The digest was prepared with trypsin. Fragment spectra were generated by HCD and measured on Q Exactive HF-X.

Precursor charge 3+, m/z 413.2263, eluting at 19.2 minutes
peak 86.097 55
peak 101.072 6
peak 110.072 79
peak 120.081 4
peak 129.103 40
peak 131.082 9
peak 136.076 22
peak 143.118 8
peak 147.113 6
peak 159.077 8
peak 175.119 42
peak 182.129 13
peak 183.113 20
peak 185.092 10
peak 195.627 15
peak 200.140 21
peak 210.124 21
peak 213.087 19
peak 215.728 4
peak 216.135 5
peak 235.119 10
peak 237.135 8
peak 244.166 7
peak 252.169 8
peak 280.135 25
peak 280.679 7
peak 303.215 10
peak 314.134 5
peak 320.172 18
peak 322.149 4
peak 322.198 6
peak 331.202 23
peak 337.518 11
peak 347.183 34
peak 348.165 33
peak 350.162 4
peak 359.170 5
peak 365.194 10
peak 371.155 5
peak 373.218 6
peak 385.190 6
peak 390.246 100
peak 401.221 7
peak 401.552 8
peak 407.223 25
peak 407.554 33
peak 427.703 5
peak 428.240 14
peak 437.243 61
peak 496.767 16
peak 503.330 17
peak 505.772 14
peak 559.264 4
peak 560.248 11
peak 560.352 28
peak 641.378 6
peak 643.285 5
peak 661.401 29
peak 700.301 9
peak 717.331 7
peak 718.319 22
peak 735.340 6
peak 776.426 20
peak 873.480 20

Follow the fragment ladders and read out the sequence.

The precursor ion (m/z 413.2263, charge 3+) has a neutral mass of 1236.657 Da.

Reading the y ions from the C-terminus, with water plus a proton (19.018) as the start:
y1 175.119: +156.101 = R
y2 303.215: +128.096 = K
y3 390.246: +87.031 = S
y4 503.330: +113.084 = L/I
y5 560.352: +57.022 = G
y6 661.401: +101.049 = T
y7 776.426: +115.025 = D
y8 873.480: +97.054 = P
Spacing between the final y ion and MH+: 364.18 = residues left unassigned

From a start of one proton (1.007), the b ions read from the N-terminal end:
b ion 365.194: +364.187 = residues left unassigned
b ion 735.340: +370.146 = residues left unassigned

Result: <gap 364.187>PDTGLSKR, incomplete where a mass is shown. I and L are not distinguished.

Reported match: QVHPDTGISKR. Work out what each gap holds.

364.187 = QVH (calculated 364.186)
Calculated mass 1236.657 Da; observed 1236.657 Da.

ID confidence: 0.99
Identified fragments: Imm-L/I (86.097), a1 (101.072), Imm-H (110.072), TG-CO internal (131.082), TG internal (159.077), y1 (175.119), PD-CO internal (185.092), y3^2 (195.627), a2 (200.140), b2-H2O (210.124), PD internal (213.087), SK internal (216.135), HP internal (235.119), VH internal (237.135), y4^2 (252.169), b5-H2O^2 (280.135), y5^2 (280.679), y2 (303.215), PDT internal (314.134), y6-H2O^2 (322.198), y6^2 (331.202), y9^3 (337.518), b3-H2O (347.183), b3-NH3 (348.165), b7-H2O^2 (359.170), b3 (365.194), PDTG internal (371.155), y3-NH3 (373.218), y3 (390.246), prec-H2O^3 (407.223), prec-NH3^3 (407.554), y8-H2O^2 (428.240), y8^2 (437.243), y9-H2O^2 (496.767), y4 (503.330), y9^2 (505.772), b5-H2O (559.264), b5-NH3 (560.248), y5 (560.352), y6 (661.401), b7-H2O (717.331), b7-NH3 (718.319), b7 (735.340), y7 (776.426), y8 (873.480)